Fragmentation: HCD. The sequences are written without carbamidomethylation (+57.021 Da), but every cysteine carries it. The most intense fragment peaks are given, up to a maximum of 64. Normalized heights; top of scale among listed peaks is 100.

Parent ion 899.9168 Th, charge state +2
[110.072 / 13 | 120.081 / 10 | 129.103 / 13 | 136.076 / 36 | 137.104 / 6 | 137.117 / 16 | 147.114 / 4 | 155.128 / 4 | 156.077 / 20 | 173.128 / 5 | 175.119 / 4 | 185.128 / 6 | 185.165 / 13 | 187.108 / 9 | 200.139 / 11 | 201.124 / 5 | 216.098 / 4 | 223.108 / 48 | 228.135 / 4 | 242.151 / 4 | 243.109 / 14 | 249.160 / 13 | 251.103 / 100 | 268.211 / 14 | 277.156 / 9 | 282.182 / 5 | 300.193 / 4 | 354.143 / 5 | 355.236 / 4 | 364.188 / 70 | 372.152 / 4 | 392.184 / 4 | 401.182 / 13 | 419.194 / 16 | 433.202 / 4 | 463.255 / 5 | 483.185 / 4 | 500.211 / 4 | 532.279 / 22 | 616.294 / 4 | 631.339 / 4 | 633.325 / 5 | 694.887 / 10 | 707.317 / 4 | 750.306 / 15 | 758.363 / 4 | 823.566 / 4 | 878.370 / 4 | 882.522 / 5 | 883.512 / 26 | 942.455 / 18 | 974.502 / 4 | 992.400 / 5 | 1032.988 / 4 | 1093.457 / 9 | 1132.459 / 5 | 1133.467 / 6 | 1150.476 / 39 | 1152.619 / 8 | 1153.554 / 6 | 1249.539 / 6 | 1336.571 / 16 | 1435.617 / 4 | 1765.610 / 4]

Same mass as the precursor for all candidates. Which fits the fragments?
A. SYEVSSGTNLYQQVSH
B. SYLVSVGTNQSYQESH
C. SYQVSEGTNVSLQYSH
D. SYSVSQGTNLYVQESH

B. Tally of matched b and y ions: 3 for A, 14 for B, 3 for C and 5 for D.

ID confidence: 99%
Ion assignments:
156.077 → y1
243.109 → y2
372.152 → y3
500.211 → y4
750.306 → y6
878.370 → y7
992.400 → y8
1093.457 → y9
1150.476 → y10
1249.539 → y11
1336.571 → y12
251.103 → b2
364.188 → b3
463.255 → b4
354.143 → y3-H2O
483.185 → y4-NH3
1132.459 → y10-H2O
532.279 → b5-H2O
223.108 → a2
187.108 → internal-VS
216.098 → internal-TN
249.160 → internal-YL-CO
277.156 → internal-YL
282.182 → internal-LVS-H2O
300.193 → internal-LVS
401.182 → internal-GTNQ
110.072 → imm(H)
136.076 → imm(Y)
1133.467 → y10-H2O isotope